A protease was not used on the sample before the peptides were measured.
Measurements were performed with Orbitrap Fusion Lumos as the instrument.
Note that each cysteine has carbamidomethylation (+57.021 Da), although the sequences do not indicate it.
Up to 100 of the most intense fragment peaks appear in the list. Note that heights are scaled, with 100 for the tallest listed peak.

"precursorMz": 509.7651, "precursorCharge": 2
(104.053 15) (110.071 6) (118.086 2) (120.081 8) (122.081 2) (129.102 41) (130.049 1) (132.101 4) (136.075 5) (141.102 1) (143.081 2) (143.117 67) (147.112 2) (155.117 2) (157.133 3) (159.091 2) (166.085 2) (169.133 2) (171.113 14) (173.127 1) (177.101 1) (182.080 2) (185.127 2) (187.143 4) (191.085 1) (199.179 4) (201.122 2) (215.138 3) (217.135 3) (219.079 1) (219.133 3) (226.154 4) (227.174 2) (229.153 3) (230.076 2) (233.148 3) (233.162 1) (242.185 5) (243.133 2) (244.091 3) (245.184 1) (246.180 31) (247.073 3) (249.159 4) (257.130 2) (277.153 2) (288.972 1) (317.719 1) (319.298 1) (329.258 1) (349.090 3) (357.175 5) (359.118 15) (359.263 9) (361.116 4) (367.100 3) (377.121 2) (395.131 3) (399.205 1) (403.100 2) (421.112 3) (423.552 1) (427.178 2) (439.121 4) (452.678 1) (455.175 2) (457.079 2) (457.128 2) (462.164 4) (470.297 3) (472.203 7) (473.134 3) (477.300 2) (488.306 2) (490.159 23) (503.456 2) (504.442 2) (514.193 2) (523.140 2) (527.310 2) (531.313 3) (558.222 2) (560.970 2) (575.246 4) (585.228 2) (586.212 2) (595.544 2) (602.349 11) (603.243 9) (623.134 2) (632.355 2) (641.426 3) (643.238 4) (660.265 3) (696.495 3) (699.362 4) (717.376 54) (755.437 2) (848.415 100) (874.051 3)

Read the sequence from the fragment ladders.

Taking the precursor at m/z 509.7651 with its charge of 2+, we get a neutral mass of 1017.516 Da.

Series: y; read from: C-terminus; start: water plus a proton (19.018):
y1 118.086: +99.068 = V
y2 246.180: +128.094 = K
y3 359.263: +113.083 = L/I
y4 488.306: +129.043 = E
y5 602.349: +114.043 = N
y6 717.376: +115.027 = D
y7 848.415: +131.039 = M
Remainder from the last y ion to MH+: 170.11 = a gap that could be A + V, or G + L/I

b ladder, starting at 1.007 for a proton, read from the N-terminus:
b2 171.113: +170.106 = a gap that could be A + V, or G + L/I
b ion 660.265: +489.152 = a gap of unknown composition
The gap from the last b ion to the whole peptide (MH+, less water) is 340.25, which corresponds to a gap of unknown composition

Together the steps give <170.106>MDNELKV, with each open stretch written as its mass. I and L are not distinguished.

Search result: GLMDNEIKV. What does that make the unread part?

GL weighs 170.106, for the gap of 170.106.
The peptide's calculated mass is 1017.516 Da.

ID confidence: 0.99
Marked peaks: {"848.42": "y7", "143.12": "a2", "717.38": "y6", "246.18": "y2", "490.16": "internal-MDNE", "104.05": "immonium M", "359.12": "internal-DNE", "171.11": "b2", "602.35": "y5", "359.26": "y3", "472.20": "internal-DNEI", "242.19": "internal-IK", "357.18": "internal-NEI", "361.12": "internal-MDN", "643.24": "b6-NH3", "699.36": "y6-H2O", "247.07": "internal-MD", "244.09": "internal-NE", "229.15": "y2-NH3", "660.27": "b6", "215.14": "internal-EI-CO", "470.30": "y4-H2O", "118.09": "y1", "230.08": "internal-DN", "514.19": "b5-NH3", "488.31": "y4", "243.13": "internal-EI", "219.08": "internal-MD-CO"}